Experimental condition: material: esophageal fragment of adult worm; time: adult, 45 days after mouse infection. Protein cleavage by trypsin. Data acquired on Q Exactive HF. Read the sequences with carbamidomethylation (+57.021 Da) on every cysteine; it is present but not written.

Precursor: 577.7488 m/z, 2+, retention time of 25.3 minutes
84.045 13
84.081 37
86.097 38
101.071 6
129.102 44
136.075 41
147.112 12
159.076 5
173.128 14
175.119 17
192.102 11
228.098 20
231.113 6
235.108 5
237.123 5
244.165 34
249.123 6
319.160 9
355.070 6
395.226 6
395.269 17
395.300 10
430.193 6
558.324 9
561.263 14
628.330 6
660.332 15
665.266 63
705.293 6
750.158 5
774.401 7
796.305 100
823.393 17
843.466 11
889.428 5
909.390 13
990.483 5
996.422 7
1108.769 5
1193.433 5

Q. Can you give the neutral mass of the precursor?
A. Mass (neutral) 1153.483 Da, computed as (m/z − 1.00728) × 2.

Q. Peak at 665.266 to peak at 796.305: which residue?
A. Gap: 131.039 | Match: methionine (M) | Residue mass: 131.040

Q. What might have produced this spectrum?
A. ASSIMSCQDR [0.99]

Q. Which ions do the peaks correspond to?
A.
  175.119 y1
  665.266 y5
  796.305 y6
  909.390 y7
  996.422 y8
  159.076 b2
  228.098 b3-18
  84.045 imm(Q-17)
  86.097 imm(L/I)
  101.071 imm(Q)

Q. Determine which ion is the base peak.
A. At m/z 796.305: y6, corresponding to the last 6 residues (MSCQDR), charge 1+.

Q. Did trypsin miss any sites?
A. It has none.